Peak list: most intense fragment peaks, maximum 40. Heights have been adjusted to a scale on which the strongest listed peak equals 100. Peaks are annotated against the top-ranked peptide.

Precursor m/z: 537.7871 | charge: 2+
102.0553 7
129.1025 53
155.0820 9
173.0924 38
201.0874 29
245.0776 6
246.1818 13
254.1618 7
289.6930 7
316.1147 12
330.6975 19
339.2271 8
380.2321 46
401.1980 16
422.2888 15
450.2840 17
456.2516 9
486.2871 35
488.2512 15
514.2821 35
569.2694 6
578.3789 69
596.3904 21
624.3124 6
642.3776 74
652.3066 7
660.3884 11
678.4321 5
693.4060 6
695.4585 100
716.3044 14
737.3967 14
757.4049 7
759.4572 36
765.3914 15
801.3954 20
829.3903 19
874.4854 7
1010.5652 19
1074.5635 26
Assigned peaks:
immonium E	102.0553
a2	173.0924
b2	201.0874
y2	246.1818
b3	316.1147
y6(2+)	380.2321
internal PRM(ox)	401.1980
internal PRM(ox)I	514.2821
b5	569.2694
internal PRM(ox)IK	642.3776
b6-64	652.3066
y6-64	695.4585
b6	716.3044
y6	759.4572
b7-64	765.3914
a7	801.3954
b7	829.3903
y7	874.4854
precursor	1074.5635
ID: AEDPRM(ox)IKV (99%)
Chemical formula: C45H79N13O15S
Monoisotopic mass: 1073.5539 Da
Precursor mass error: +5.3 ppm
Matched intensity: 59%
Bonds covered: 5 of 8
Protein's organism: Homo sapiens
Observed mass: 1073.560 Da

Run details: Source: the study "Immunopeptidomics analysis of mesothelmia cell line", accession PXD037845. Biological source: Homo sapiens. The workflow contained no protease digestion step. The data come from Orbitrap Fusion.